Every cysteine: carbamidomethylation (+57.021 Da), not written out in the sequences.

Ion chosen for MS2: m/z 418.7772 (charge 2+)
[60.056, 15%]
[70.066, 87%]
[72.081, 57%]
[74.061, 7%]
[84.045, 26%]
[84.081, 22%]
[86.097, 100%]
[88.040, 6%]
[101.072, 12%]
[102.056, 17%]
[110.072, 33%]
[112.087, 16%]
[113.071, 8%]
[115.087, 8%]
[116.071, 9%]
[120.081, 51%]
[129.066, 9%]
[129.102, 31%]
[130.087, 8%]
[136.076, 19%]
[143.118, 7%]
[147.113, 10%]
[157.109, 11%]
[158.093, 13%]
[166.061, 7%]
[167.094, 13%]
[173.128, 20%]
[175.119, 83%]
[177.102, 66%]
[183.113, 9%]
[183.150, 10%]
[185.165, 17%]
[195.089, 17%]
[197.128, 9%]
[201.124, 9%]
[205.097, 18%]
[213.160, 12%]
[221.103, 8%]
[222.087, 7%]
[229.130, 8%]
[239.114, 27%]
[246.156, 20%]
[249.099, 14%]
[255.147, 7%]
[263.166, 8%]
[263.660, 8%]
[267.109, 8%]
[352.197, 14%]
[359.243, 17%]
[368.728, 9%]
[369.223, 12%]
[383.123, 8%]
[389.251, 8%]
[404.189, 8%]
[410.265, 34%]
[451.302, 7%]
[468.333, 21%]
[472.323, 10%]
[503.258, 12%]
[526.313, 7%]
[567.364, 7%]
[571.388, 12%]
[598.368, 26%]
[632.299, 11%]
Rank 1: RLVVPPR
Posterior probability: 80%
Competing matches: none
Precursor neutral mass: 835.540 Da
Matched peaks: P immonium (70.066), V immonium (72.081), L/I immonium (86.097), R-NH3 immonium (112.087), y1-H2O (157.109), y1-NH3 (158.093), y1 (175.119), y2-NH3 (255.147), y3-NH3 (352.197), y3 (369.223), precursor-NH3++ (410.265), b4-NH3 (451.302), b4 (468.333), y5 (567.364)

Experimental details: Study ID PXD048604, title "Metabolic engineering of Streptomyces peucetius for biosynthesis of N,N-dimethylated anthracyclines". Taxon: Streptomyces peucetius subsp. caesius. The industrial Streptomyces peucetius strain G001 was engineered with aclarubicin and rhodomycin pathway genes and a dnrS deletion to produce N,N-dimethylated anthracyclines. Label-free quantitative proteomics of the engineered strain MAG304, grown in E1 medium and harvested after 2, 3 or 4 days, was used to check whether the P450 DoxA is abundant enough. Protein cleavage by trypsin. For these measurements the instrument was Q Exactive HF and fragmentation was done by HCD.